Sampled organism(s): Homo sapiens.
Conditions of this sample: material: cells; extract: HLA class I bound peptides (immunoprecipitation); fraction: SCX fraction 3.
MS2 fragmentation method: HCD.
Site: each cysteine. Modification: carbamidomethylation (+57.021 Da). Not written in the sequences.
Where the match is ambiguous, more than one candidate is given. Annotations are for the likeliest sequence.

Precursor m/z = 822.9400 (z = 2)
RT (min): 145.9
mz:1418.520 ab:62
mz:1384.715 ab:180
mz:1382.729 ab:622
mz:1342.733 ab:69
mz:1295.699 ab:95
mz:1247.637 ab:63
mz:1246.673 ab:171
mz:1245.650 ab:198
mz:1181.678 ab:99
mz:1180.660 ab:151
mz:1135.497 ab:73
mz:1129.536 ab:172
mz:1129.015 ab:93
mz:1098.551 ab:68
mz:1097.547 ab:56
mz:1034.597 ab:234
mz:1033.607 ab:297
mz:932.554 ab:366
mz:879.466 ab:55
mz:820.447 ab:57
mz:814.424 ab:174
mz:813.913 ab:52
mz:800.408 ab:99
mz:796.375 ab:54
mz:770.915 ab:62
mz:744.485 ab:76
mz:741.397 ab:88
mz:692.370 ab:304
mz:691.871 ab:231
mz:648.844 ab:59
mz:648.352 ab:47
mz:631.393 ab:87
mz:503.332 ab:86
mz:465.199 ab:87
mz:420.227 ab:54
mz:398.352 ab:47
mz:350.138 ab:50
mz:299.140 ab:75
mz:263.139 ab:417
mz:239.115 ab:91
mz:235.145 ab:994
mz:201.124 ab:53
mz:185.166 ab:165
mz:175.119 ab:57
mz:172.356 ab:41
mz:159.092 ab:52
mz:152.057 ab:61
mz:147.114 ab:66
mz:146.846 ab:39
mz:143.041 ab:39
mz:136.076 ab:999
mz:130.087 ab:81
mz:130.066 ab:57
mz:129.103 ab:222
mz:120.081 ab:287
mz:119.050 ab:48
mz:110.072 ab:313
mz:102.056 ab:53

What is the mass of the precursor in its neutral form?
Evaluating 2 × (m/z − 1.00728) gives 1643.865 Da.

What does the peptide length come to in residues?
Its length is 14 residues.

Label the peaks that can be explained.
ion	m/z
imm(F)	120.081
y1-18	129.103
y1-17	130.087
imm(Y)	136.076
y1	147.114
int. SI	201.124
a2	235.145
b2	263.139
int. SDF	350.138
b4	465.199
y4	503.332
y5	631.393
y11^2	648.352
y12^2	691.871
y12^2 13C	692.370
y13^2	741.397
y6	744.485
parent-17^2	814.424
y8	932.554
y9	1033.607
y10	1180.660
y11	1295.699
y12	1382.729

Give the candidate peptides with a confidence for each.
{"YVSDFTSTLQSIRK": "90%"}

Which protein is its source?
Conserved oligomeric Golgi complex subunit 7 (COG7, P83436), residues 432 to 445.

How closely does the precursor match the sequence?
Taking 822.9332 as the calculated m/z, the error equals +8.2 ppm.